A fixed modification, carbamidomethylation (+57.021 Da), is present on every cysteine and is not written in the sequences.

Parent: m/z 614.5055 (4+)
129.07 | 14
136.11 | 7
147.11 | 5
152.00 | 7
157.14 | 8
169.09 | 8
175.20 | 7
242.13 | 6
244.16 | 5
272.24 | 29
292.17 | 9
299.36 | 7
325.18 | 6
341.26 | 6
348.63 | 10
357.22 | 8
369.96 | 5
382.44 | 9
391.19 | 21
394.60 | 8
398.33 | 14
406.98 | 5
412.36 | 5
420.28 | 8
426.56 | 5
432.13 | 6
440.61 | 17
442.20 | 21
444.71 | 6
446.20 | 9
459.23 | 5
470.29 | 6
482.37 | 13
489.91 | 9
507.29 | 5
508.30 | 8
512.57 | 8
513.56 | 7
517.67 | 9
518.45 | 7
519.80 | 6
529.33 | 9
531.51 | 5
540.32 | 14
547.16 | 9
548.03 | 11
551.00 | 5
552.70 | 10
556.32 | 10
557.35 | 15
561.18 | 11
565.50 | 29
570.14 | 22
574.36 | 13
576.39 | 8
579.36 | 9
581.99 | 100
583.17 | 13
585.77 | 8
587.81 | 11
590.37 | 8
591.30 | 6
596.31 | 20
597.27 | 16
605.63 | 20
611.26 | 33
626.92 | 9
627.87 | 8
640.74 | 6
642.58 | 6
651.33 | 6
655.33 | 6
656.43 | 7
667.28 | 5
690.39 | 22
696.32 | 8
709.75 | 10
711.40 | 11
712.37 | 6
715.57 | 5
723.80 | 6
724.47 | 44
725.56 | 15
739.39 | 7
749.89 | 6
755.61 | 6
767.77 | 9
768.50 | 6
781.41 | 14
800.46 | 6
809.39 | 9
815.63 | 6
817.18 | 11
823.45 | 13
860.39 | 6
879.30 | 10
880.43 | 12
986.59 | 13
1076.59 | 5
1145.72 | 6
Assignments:
175.20  y1 +R
272.24  y2 +P
540.32  y4 +TS(ph)
655.33  y5 +D
879.30  y7 +S(ph)G
489.91  y8²⁺ +V
587.81  y10²⁺ +PV
817.18  y13²⁺ +YKS(ph)
482.37  b5
611.26  b6 +E
724.47  b7 +I
823.45  b8 +V
412.36  b8²⁺
986.59  b9 +Y
739.39  b13²⁺
581.99  b15³⁺ +VS(ph)
341.26  y3-H3PO4
557.35  y5-H3PO4
781.41  y7-H3PO4
391.19  y7-H3PO4²⁺
880.43  y8-H3PO4
1076.59  y10-H3PO4
590.37  precursor-H3PO4⁴⁺
136.11  Imm-Y
725.56  b7 13C
Likeliest peptide: TDHGAEIVYKS(ph)PVVS(ph)GDTS(ph)PR
Posterior probability: 90%
Alternative assignments: TDHGAEIVYKS(ph)PVVS(ph)GDT(ph)SPR, 5%
These differ only in where the modification sits.
Chemical formula: C95H154N27O43P3
Monoisotopic mass: 2453.9907 Da
Error: +0.9 ppm
Backbone bonds with an ion: 13 of 20
Species: Homo sapiens
Precursor neutral mass: 2453.993 Da
Order taken from the database: T1-A5, K10-S11, P12-V13, T18-S19

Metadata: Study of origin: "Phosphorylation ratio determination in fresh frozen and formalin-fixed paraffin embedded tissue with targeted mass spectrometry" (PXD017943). The sample under study is from Homo sapiens. The sample: material: fresh frozen brain tissue; clinical group: glioblastoma multiforme. The instrument in this experiment was Orbitrap Fusion Lumos. MS2 resolution: low (0.5 m/z tolerance).